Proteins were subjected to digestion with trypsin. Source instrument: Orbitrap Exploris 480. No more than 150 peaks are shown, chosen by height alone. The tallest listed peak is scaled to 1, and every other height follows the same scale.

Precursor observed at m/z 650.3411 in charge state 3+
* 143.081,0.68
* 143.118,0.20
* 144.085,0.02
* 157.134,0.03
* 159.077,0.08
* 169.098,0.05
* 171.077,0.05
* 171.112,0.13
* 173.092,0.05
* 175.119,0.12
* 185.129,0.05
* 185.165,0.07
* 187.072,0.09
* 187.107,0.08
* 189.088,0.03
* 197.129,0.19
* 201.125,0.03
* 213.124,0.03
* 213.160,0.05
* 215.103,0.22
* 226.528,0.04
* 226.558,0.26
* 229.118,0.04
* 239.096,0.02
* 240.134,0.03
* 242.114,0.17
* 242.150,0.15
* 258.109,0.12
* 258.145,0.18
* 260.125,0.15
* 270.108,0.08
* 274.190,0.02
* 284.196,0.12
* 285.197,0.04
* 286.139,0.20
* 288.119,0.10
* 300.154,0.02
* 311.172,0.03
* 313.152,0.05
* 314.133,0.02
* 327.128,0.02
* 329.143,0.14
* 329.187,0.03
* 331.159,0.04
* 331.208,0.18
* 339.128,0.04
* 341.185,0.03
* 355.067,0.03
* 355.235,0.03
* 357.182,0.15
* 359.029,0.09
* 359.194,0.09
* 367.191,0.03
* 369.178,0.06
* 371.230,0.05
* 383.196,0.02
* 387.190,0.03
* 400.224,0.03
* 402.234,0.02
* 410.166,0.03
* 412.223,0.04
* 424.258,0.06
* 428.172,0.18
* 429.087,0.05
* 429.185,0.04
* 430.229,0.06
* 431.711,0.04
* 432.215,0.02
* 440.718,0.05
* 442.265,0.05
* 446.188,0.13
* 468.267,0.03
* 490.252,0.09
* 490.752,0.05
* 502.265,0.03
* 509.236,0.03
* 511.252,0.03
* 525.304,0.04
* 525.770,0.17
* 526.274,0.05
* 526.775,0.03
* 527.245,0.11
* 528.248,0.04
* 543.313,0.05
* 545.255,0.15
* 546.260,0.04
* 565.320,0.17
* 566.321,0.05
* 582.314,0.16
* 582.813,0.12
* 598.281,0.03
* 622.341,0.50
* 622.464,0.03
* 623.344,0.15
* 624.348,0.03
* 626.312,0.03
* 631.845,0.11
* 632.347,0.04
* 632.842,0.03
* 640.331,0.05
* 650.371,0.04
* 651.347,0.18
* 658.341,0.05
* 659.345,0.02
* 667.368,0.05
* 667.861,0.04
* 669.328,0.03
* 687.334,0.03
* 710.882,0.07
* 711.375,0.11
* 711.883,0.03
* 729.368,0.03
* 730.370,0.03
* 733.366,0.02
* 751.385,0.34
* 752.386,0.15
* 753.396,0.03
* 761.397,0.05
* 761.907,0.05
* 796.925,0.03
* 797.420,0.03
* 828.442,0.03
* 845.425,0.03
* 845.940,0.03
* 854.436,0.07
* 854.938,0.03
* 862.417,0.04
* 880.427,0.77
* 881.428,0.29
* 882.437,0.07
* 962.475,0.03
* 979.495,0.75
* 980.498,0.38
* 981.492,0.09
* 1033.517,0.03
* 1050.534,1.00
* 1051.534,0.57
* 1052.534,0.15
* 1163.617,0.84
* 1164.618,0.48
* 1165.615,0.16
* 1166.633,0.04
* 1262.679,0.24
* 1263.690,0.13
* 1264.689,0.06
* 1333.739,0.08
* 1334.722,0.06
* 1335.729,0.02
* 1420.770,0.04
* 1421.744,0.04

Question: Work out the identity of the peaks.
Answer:
mz,ion
175.12,y1 +R
274.19,y2 +V
331.21,y3 +G
468.27,y4 +H
565.32,y5 +P
622.34,y6 +G
751.39,y7 +E
880.43,y8 +E
440.72,y8²⁺
979.50,y9 +V
490.25,y9²⁺
1050.53,y10 +A
525.77,y10²⁺
1163.62,y11 +L
582.31,y11²⁺
1262.68,y12 +V
631.85,y12²⁺
667.37,y13²⁺ +A
1420.77,y14 +S
710.88,y14²⁺
761.40,y15²⁺ +T
796.93,y16²⁺ +A
854.44,y17²⁺ +D
143.08,b2 +AA
242.15,b3 +V
687.33,b8
733.37,y7-H2O
367.19,y7-H2O²⁺
862.42,y8-H2O
431.71,y8-H2O²⁺
962.48,y9-NH3
1033.52,y10-NH3
845.43,y17-H2O²⁺
511.25,b6-H2O
598.28,b7-H2O
669.33,b8-H2O
143.12,internal-AV-CO
157.13,internal-LA-CO
159.08,internal-SA
171.08,internal-TS-H2O
171.11,internal-AV
173.09,internal-AT
185.13,internal-LA
185.17,internal-VL-CO
187.07,internal-DA
187.11,internal-VD-CO
189.09,internal-TS
201.13,internal-VE-CO
213.16,internal-VL
215.10,internal-VD
229.12,internal-VE
240.13,internal-SAV-H2O
242.11,internal-ATS-H2O
258.15,internal-SAV
260.13,internal-ATS
270.11,internal-DAT-H2O
284.20,internal-AVL
286.14,internal-AVD
288.12,internal-DAT
300.15,internal-AVE
331.16,internal-ATSA
355.24,internal-AVLA
359.19,internal-TSAV
371.23,internal-SAVL
387.19,internal-VDAT
144.09,b2 isotope
285.20,internal-AVL isotope
432.22,y8-H2O²⁺ isotope
490.75,y9²⁺ isotope
526.27,y10²⁺ isotope
526.78,y10²⁺ 2nd isotope
566.32,y5 isotope
582.81,y11²⁺ isotope
623.34,y6 isotope
624.35,y6 2nd isotope
632.35,y12²⁺ isotope
752.39,y7 isotope
753.40,y7 2nd isotope
854.94,y17²⁺ isotope
881.43,y8 isotope
882.44,y8 2nd isotope
980.50,y9 isotope
1051.53,y10 isotope
1052.53,y10 2nd isotope
1164.62,y11 isotope
1165.62,y11 2nd isotope
1263.69,y12 isotope
1264.69,y12 2nd isotope

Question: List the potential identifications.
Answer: AAVDATSAVLAVEEGPHGVR [confident]

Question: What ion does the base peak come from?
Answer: Peak at m/z 1050.534, assigned y10: the last 10 residues (AVEEGPHGVR), charge 1+.